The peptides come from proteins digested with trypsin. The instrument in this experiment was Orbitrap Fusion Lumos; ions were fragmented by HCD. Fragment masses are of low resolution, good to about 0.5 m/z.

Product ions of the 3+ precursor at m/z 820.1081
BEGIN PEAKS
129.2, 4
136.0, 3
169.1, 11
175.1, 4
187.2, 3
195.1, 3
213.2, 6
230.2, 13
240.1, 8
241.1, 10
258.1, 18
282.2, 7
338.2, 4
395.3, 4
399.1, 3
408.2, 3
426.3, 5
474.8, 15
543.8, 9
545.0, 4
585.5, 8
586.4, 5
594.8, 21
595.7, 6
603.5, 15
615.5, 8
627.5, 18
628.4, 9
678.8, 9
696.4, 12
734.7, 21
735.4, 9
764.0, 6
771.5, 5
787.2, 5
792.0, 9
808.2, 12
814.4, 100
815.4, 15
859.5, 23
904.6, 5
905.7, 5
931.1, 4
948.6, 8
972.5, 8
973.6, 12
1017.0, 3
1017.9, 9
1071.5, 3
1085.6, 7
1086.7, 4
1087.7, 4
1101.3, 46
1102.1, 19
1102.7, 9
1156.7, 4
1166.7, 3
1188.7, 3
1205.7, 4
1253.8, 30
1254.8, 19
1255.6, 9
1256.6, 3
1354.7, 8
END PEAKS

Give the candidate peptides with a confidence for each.
1. QEPAPKPNNKTPAILYTYSGLR [almost certain]

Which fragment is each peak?
136.0 [Imm-Y], 175.1 [y1], 230.2 [a2], 240.1 [b2-H2O], 241.1 [b2-NH3], 258.1 [b2], 338.2 [b3-NH3], 408.2 [b4-H2O], 426.3 [b4], 543.8 [y9++ or b10-H2O++], 603.5 [b11++ or y16+++], 627.5 [y11++], 696.4 [y6], 734.7 [y20+++], 814.4 [p-H2O+++], 859.5 [y7], 904.6 [y16++], 948.6 [a9], 972.5 [y8], 1017.0 [y18++], 1085.6 [y9], 1101.3 [y20++], 1156.7 [y10], 1188.7 [b11-NH3], 1205.7 [b11], 1253.8 [y11], 1254.8 [y11 iso1], 1354.7 [y12]

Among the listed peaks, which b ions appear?
b2, b4 and b11.

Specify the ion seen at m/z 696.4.
The peak at m/z 696.4 comes from y6, that is, the last 6 residues (TYSGLR), charge 1+.